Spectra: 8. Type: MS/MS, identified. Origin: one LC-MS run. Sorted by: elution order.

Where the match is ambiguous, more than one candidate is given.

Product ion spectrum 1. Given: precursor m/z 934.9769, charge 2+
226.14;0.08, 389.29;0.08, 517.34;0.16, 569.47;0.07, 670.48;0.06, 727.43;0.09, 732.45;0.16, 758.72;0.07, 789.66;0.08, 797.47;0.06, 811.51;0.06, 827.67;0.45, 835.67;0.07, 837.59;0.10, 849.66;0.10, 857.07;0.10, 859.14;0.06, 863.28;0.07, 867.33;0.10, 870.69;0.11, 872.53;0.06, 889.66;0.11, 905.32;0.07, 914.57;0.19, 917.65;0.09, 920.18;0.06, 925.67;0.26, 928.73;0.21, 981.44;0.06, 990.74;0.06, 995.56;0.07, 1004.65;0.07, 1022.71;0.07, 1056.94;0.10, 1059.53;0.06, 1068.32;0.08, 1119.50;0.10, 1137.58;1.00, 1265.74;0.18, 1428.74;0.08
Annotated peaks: [(1137.58, "y(9)+"), (569.47, "y(9)++"), (1265.74, "y(10)+ +K"), (1428.74, "y(11)+ +Y"), (827.67, "y(13)++ +PQ"), (732.45, "b(6)+"), (797.47, "y(6)-NH3+"), (1022.71, "y(8)-H2O+"), (1119.50, "y(9)-H2O+"), (811.51, "b(7)-H2O+")]
Top hit: SKPQYKPPEEKMNHR, 0.90
PTMs: none
Monoisotopic mass: 1867.9363 Da
Share of listed intensity explained: 44%
Backbone bonds with an ion: 4 of 14
From protein: Microtubule-associated protein 6 (MAP6, A0A6J0V473)
Residues whose order the peaks leave open: S1-K2, P3-Q4, P7-R15

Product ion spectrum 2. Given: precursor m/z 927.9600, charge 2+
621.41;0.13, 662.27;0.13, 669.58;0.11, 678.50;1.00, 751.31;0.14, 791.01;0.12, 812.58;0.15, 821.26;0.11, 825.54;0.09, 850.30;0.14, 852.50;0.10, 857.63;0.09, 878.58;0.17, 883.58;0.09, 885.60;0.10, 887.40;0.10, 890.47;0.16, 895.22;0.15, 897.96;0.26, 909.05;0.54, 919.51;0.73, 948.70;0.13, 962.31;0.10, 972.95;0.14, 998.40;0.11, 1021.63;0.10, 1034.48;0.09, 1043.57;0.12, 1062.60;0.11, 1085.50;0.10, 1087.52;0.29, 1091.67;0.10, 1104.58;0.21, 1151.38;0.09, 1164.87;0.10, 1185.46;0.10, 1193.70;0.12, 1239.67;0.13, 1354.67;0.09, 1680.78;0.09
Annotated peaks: [(662.27, "y(5)+"), (878.58, "y(7)+ +SE"), (1104.58, "y(9)+ +PE"), (621.41, "y(10)++ +H"), (678.50, "y(11)++ +N"), (751.31, "b(7)+"), (1193.70, "b(11)+"), (1680.78, "b(15)+"), (1087.52, "y(9)-NH3+")]
Top hit: TLVADNHPESERISMR, 0.99
PTMs: none
Monoisotopic mass: 1853.9054 Da
Share of listed intensity explained: 33%
Backbone bonds with an ion: 6 of 15
From protein: Spectrin beta chain (SPTBN1, A0ABM5FDW6)
Residues whose order the peaks leave open: T1-D5, P8-E9, S10-E11, R12-M15

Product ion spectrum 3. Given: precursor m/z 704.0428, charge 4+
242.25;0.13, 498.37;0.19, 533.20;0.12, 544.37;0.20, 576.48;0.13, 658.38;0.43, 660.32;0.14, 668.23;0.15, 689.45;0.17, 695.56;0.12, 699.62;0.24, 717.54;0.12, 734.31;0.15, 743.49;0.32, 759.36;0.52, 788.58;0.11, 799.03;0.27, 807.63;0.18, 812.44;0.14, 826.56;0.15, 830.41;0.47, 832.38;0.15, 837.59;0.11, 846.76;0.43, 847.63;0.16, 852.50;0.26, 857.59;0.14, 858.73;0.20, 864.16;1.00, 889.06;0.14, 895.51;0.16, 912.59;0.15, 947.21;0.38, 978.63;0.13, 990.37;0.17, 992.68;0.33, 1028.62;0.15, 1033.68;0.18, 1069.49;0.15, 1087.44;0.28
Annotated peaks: [(498.37, "y(3)+ +YC(cam)R"), (658.38, "y(4)+ +C(cam)"), (759.36, "y(5)+ +T"), (830.41, "y(6)+ +A"), (990.37, "y(7)+ +C(cam)"), (1087.44, "y(8)+ +P"), (544.37, "y(8)++"), (242.25, "b(2)+ +LQ"), (864.16, "b(14)++"), (576.48, "b(14)+++"), (912.59, "b(15)++ +P"), (992.68, "b(16)++ +C(cam)"), (812.44, "y(6)-H2O+"), (717.54, "b(12)-H2O++"), (1069.49, "y(8)-H2O+ or b(18)-H2O++"), (699.62, "p-H2O++++")]
Top hit: LQESC(cam)LGHRLPC(cam)C(cam)DPC(cam)ATC(cam)YC(cam)R, 0.90
PTMs: carbamidomethylation on C5, carbamidomethylation on C12, carbamidomethylation on C13, carbamidomethylation on C16, carbamidomethylation on C19 and carbamidomethylation on C21
Monoisotopic mass: 2812.1430 Da
Share of listed intensity explained: 51%
Backbone bonds with an ion: 7 of 21
From protein: Agouti-related protein (AGRP, A0A6J0U2H1)
Residues whose order the peaks leave open: L1-Q2, E3-D14, Y20-R22

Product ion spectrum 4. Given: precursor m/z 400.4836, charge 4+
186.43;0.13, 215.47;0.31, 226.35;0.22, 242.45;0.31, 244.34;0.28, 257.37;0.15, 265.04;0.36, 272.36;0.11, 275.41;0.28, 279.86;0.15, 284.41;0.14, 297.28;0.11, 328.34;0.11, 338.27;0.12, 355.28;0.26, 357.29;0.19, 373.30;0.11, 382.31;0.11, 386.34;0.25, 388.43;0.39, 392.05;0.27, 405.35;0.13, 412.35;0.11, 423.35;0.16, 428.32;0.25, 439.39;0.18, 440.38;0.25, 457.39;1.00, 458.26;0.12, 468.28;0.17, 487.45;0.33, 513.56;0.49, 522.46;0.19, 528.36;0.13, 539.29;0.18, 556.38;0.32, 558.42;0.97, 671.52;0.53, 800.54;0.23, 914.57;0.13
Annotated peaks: [(275.41, "y(2)+ +KK"), (388.43, "y(3)+ +L"), (487.45, "y(4)+ +V"), (244.34, "y(4)++"), (558.42, "y(5)+ +A"), (279.86, "y(5)++"), (671.52, "y(6)+ +I"), (800.54, "y(7)+ +E"), (914.57, "y(8)+ +N"), (522.46, "y(9)++ +E"), (386.34, "b(4)+"), (457.39, "b(5)+ +A"), (556.38, "b(6)+ +V"), (257.37, "y(2)-H2O+"), (297.28, "b(3)-H2O+"), (439.39, "b(5)-H2O+"), (440.38, "b(5)-NH3+"), (539.29, "b(6)-NH3+"), (528.36, "a(6)+"), (458.26, "b(5)+ M+1")]
Top hit: GKEAAVENEIAVLKK, 0.99
PTMs: none
Monoisotopic mass: 1597.9039 Da
Share of listed intensity explained: 60%
Backbone bonds with an ion: 10 of 14
From protein: Calcium/calmodulin-dependent protein kinase type 1B (PNCK, A0A6J0TRE1)
Residues whose order the peaks leave open: G1-A4

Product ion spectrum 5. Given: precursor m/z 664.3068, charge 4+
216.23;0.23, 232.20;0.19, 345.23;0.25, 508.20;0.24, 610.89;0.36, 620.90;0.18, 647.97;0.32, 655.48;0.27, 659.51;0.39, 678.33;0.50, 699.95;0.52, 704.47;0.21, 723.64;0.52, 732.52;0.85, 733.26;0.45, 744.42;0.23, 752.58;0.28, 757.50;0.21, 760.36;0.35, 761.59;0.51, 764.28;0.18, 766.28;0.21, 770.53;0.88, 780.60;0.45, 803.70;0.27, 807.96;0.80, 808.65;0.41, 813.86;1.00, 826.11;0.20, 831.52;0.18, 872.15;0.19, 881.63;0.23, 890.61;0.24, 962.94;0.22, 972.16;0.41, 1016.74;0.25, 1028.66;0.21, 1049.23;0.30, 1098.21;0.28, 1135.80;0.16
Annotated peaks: [(655.48, "y(10)++"), (761.59, "y(12)++ +PD"), (508.20, "y(12)+++"), (826.11, "y(13)++ +E"), (890.61, "y(14)++ +E"), (972.16, "y(15)++ +Y"), (1028.66, "y(16)++ +L"), (1135.80, "y(18)++ +SQ"), (813.86, "y(20)+++ +PA"), (216.23, "b(2)+ +SQ"), (752.58, "y(12)-H2O++"), (881.63, "y(14)-H2O++"), (962.94, "y(15)-H2O++")]
Top hit: SQPASQLYEEPDLDDYRDSNRR, 0.90
PTMs: none
Monoisotopic mass: 2653.2005 Da
Share of listed intensity explained: 30%
Backbone bonds with an ion: 8 of 21
From protein: Regulating synaptic membrane exocytosis protein 2 isoform X41 (RIMS2, A0ABM5GCG5)
Residues whose order the peaks leave open: S1-Q2, P3-A4, S5-Q6, P11-D12, L13-R22

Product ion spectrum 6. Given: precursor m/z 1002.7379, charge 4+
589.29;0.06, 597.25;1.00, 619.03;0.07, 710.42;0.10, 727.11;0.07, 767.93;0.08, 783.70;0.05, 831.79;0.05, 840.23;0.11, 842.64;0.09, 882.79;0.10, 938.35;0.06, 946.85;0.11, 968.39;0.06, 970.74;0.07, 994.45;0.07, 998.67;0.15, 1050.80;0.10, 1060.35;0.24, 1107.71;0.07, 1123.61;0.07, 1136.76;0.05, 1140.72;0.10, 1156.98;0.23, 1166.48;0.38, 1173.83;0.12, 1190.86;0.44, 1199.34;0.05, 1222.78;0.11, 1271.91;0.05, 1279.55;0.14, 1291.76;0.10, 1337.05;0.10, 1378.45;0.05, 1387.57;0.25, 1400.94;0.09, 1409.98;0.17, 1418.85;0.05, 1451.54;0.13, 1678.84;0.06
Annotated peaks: [(1190.86, "y(10)+"), (1418.85, "y(12)+ +LD"), (1222.78, "y(22)++"), (1279.55, "y(23)++ +L"), (1337.05, "y(24)++ +D"), (1387.57, "y(25)++ +T"), (1451.54, "y(26)++ +K"), (842.64, "b(8)+"), (970.74, "b(9)+ +Q"), (1107.71, "b(10)+ +H"), (1678.84, "b(15)+"), (840.23, "b(15)++"), (1123.61, "b(20)++"), (1409.98, "b(26)++"), (1173.83, "y(10)-NH3+"), (1156.98, "y(21)-H2O++"), (1378.45, "y(25)-H2O++"), (1400.94, "y(12)-H2O+ or b(26)-H2O++"), (998.67, "p-H2O++++")]
Top hit: HGGYKPSDQHKTDLNPDNLQGGDDLDPNYVLSSRVR, 0.90
PTMs: none
Monoisotopic mass: 4006.9158 Da
Share of listed intensity explained: 46%
Backbone bonds with an ion: 11 of 35
From protein: creatine kinase (CKB, A0A6J0V223)
Residues whose order the peaks leave open: H1-D8, P16-Q20, G21-D24, L25-D26, P27-R36

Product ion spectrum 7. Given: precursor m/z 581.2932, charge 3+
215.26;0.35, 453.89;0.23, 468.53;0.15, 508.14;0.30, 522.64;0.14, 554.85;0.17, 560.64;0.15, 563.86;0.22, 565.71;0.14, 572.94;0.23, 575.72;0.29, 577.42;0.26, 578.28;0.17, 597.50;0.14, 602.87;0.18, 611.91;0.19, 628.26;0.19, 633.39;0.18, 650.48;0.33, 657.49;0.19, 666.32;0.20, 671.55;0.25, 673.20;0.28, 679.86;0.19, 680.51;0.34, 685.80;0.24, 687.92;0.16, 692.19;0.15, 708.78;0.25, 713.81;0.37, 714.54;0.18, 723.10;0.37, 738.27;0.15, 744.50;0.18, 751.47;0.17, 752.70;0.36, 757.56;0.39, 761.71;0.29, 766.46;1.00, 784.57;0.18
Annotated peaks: [(650.48, "y(5)+"), (679.86, "y(12)++"), (453.89, "y(12)+++"), (761.71, "y(13)++ +Y"), (508.14, "y(13)+++"), (784.57, "b(14)++"), (633.39, "y(5)-NH3+")]
Top hit: GYYHDGQGTLSKIFR, 0.90
PTMs: none
Monoisotopic mass: 1740.8584 Da
Share of listed intensity explained: 17%
Backbone bonds with an ion: 4 of 14
From protein: Myelin basic protein (MBP, A0ABM5GB13)
Residues whose order the peaks leave open: G1-Y2, H4-L10, S11-F14

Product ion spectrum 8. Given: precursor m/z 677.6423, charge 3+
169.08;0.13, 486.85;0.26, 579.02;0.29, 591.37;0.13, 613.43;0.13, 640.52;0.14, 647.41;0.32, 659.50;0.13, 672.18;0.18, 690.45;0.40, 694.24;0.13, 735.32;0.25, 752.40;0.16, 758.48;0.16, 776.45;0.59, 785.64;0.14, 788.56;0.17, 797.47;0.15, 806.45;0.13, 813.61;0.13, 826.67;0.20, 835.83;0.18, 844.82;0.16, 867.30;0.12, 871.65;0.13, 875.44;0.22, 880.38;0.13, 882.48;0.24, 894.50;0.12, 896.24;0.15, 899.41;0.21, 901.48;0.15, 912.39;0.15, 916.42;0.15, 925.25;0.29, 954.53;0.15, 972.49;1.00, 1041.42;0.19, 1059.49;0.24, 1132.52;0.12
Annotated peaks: [(647.41, "y(6)+"), (776.45, "y(7)+ +E"), (875.44, "y(8)+ +V"), (972.49, "y(9)+ +P"), (486.85, "y(9)++"), (1132.52, "y(10)+ +C(cam)"), (640.52, "y(11)++ +F"), (752.40, "b(6)+"), (899.41, "b(7)+ +F"), (1059.49, "b(8)+ +C(cam)"), (579.02, "b(9)++ +P"), (758.48, "y(7)-H2O+"), (954.53, "y(9)-H2O+"), (735.32, "b(6)-NH3+"), (882.48, "b(7)-NH3+")]
Top hit: QKFC(cam)GMFC(cam)PVEGSLENK, 0.90
PTMs: carbamidomethylation on C4 and carbamidomethylation on C8
Monoisotopic mass: 2029.9060 Da
Share of listed intensity explained: 52%
Backbone bonds with an ion: 6 of 16
From protein: Dihydropyrimidinase-related protein 2 (DPYSL2, A0A6J0VGG7)
Residues whose order the peaks leave open: Q1-M6, G12-K17

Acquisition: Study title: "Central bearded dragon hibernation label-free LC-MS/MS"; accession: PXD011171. Species: Pogona vitticeps. The protease here was trypsin. The spectra were recorded on Orbitrap Fusion Lumos. The fragment scans are low resolution (about ±0.5 m/z).